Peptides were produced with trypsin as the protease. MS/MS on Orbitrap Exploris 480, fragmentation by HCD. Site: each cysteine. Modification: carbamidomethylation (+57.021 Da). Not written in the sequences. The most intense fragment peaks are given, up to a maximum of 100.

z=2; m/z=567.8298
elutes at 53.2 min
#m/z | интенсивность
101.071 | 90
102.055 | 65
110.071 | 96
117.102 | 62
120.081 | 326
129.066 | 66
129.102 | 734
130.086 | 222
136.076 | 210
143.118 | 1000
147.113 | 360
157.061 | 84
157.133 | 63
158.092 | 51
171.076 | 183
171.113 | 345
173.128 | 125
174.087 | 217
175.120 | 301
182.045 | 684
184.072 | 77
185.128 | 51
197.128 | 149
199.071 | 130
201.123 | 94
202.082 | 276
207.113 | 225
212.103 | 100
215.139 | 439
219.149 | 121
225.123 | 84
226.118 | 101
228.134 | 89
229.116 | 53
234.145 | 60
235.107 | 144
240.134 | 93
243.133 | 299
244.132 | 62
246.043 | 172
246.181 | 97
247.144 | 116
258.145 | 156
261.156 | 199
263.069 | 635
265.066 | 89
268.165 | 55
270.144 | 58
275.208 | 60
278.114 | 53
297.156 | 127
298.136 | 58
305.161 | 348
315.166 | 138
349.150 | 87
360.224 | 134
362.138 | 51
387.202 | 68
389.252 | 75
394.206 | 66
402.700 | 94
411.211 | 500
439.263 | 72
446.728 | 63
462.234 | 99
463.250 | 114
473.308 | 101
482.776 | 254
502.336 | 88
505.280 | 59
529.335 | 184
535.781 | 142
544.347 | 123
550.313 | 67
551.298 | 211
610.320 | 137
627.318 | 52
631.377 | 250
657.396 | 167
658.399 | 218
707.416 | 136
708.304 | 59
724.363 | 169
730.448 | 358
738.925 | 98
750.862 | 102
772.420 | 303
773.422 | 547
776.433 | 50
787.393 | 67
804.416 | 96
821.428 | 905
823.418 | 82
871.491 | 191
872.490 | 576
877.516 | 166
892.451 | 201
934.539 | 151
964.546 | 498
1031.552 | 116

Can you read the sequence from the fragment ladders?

Precursor m/z = 567.8298, charge = 2+, neutral mass = 1133.645 Da.

y series, C-terminal residue first, counted from water plus a proton (19.018):
y1 147.113: +128.095 = K
y2 275.208: +128.095 = K
y3 389.252: +114.044 = N
y4 502.336: +113.084 = L/I
y5 631.377: +129.041 = E
y6 730.448: +99.071 = V
y7 877.516: +147.068 = F
y8 964.546: +87.030 = S
The last y ion falls 170.11 short of MH+, which corresponds to a mass that would fit A + V, or G + L/I

Reading the b ions from the N-terminus, with a proton (1.007) as the start:
b2 171.113: +170.106 = a mass that would fit A + V, or G + L/I
b3 258.145: +87.032 = S

So far the sequence reads {170.106}SFVELNKK, with masses in place of the unread parts. Any L could be I.

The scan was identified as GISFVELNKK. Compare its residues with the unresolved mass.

GI accounts for the 170.106 gap (calc. 170.106).
Its calculated mass is 1133.644 Da, and the precursor gives 1133.645.

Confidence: secure
Fragment ions: 147.113 [y1], 275.208 [y2], 389.252 [y3], 502.336 [y4], 631.377 [y5], 730.448 [y6], 877.516 [y7], 439.263 [y7^2], 964.546 [y8], 482.776 [y8^2], 171.113 [b2], 258.145 [b3], 129.102 [y1-H2O], 130.086 [y1-NH3], 240.134 [b3-H2O], 387.202 [b4-H2O], 143.118 [a2], 102.055 [Imm-E], 120.081 [Imm-F]
Probably co-isolated: DM[Oxidation]VDGAPSVVK, 2+, precursor 567.28. Ions: 246.181 [y2], 263.069 [b2], 362.138 [b3], 529.335 [y5], 657.396 [y7], 772.420 [y8], 871.491 [y9]